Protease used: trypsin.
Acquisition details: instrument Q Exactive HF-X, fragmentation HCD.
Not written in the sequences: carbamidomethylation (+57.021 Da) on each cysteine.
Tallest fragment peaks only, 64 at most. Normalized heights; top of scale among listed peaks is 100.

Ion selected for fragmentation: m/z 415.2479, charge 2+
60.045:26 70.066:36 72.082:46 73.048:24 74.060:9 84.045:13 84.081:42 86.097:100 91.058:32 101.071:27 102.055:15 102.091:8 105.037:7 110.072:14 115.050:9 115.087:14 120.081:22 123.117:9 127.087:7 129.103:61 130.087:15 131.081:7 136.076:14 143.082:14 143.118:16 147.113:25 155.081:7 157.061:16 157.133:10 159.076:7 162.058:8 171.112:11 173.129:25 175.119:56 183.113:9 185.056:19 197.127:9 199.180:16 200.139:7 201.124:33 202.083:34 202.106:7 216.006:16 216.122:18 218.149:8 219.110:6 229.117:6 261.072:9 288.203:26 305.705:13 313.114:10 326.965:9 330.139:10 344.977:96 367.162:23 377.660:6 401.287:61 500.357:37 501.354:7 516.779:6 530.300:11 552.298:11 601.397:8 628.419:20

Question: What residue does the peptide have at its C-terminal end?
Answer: Arginine, written R.

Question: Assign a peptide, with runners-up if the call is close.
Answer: SNQVLIR
Posterior probability: 0.98
Other candidates: n/a

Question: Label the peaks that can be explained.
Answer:
  60.045 a1
  72.082 Imm-V
  84.045 Imm-Q-NH3
  86.097 Imm-L/I
  101.071 Imm-Q
  175.119 y1
  185.056 b2-NH3
  202.083 b2
  288.203 y2
  313.114 b3-NH3
  330.139 b3
  401.287 y3
  500.357 y4
  628.419 y5

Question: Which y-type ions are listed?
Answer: y1, y2, y3, y4 and y5.